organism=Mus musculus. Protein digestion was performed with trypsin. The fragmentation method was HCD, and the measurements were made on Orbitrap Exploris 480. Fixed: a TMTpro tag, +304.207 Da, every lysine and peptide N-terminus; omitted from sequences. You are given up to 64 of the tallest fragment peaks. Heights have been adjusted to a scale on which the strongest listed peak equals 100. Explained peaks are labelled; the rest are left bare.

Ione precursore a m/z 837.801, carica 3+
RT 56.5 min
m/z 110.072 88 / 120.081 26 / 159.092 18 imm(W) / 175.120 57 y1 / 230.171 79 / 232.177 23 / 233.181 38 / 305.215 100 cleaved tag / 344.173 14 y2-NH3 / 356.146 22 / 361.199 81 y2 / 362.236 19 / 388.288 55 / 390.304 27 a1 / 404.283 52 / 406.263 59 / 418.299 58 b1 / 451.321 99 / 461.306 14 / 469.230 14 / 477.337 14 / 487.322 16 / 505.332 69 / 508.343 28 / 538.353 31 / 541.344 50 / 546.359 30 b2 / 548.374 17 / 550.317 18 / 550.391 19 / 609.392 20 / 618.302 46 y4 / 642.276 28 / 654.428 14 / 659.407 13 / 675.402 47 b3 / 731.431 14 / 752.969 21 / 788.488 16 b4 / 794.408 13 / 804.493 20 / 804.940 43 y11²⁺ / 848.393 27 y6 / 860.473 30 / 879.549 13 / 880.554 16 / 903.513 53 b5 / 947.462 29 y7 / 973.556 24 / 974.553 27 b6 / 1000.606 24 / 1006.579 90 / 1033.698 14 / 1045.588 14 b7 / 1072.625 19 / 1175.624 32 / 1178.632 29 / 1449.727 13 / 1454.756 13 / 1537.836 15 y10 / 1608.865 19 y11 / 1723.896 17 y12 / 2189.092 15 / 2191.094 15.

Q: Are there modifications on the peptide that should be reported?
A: No, nothing to report.

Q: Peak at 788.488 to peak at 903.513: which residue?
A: The gap comes to 115.025. The residue that fits is aspartate (D), residue mass 115.027.

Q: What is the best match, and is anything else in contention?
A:
1. LQELDAASKVTEQEWR (confidence 99%)

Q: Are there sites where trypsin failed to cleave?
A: Number missed: 1, directly after K9.